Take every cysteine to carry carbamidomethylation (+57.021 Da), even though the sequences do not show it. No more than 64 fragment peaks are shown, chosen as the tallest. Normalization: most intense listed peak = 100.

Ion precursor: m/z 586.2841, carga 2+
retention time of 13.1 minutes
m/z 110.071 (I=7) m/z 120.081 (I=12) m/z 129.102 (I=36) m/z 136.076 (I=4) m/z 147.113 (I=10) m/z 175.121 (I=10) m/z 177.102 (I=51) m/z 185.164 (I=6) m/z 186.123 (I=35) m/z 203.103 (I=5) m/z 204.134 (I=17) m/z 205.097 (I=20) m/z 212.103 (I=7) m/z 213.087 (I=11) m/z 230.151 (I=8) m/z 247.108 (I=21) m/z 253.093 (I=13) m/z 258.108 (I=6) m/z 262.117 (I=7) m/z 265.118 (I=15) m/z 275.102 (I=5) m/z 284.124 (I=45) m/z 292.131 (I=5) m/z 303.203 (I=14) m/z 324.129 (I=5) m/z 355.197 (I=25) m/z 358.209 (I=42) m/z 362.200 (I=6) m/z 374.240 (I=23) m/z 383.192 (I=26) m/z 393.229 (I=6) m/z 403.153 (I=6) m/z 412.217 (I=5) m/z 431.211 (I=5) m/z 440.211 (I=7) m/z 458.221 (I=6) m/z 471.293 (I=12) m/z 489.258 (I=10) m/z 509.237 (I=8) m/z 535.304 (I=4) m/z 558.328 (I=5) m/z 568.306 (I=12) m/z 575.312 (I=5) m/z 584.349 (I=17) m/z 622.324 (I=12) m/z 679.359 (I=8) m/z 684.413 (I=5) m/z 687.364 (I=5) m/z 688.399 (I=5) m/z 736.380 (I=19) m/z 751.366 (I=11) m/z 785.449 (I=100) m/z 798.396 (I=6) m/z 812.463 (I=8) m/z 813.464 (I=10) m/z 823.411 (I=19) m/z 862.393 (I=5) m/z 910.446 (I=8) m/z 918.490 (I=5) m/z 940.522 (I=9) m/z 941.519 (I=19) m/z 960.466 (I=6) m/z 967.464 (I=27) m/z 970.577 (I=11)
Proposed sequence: GFGSSGGSSSTIK
Chance of being right: 0.99
Other contenders: -
Modified residues: none
Formula: C48H78N14O20
Calculated monoisotopic mass: 1170.5517 Da
Precursor mass error: +1.7 ppm
Observed mass: 1170.554 Da
Termini: one end was not made by the enzyme
Order taken from the database: G1-F2, G7-S8, S9-I12
Ion assignments: 147.113 [y1] | 535.304 [y5] | 679.359 [y7] | 736.380 [y8] | 823.411 [y9] | 910.446 [y10] | 967.464 [y11] | 205.097 [b2] | 262.117 [b3] | 129.102 [y1-18] | 177.102 [a2] | 120.081 [imm(F)]

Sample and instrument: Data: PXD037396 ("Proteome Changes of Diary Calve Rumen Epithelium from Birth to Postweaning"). The sample comes from Bos taurus. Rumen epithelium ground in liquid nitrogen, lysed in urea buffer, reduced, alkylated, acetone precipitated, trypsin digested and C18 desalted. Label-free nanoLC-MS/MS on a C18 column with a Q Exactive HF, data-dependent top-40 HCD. Recorded for this sample: strain: Holstein; material: rumen epithelium. Digest: trypsin. Which instrument and fragmentation? Q Exactive HF and HCD.